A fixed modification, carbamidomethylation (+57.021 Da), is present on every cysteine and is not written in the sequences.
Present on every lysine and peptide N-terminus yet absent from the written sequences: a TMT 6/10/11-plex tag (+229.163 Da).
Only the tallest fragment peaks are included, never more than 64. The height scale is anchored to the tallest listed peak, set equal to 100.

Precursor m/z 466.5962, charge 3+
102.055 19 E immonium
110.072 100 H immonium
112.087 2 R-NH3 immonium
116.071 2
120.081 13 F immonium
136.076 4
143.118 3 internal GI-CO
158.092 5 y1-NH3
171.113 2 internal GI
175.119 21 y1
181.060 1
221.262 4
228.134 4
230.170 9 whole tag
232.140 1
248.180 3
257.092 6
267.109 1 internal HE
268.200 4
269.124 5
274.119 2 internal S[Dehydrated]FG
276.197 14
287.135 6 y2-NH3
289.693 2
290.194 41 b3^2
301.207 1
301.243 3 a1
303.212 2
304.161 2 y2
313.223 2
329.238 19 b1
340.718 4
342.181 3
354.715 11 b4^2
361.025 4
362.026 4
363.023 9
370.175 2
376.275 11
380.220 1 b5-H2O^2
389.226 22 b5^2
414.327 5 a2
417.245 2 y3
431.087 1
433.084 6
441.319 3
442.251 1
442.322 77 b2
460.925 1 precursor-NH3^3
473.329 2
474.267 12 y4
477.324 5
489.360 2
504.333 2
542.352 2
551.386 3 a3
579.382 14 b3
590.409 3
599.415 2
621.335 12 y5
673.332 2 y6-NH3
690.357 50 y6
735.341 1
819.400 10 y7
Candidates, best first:
1. VIHES[Dehydrated]FGIER: 0.90
Molecular formula: C61[13C]4H101N16[15N]O17; Calculated mass: 1396.7666 Da; Precursor mass error: +0.1 ppm; Backbone bonds with an ion: 9 of 9; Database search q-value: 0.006; From protein: Glyceraldehyde-3-phosphate dehydrogenase (gap, A0A6P1ZJK8); Location: 166-175; Taxon: Oceanidesulfovibrio marinus; Observed mass: 1396.767 Da; Residues whose order the peaks leave open: none

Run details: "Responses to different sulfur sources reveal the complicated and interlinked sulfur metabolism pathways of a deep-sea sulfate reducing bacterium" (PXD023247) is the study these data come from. This sample is of Oceanidesulfovibrio marinus origin. Sample conditions: run type: fraction series; strain: CS1; material: cells. Cleavage enzyme: trypsin. Spectra were acquired by HCD fragmentation; the instrument was Q Exactive Plus.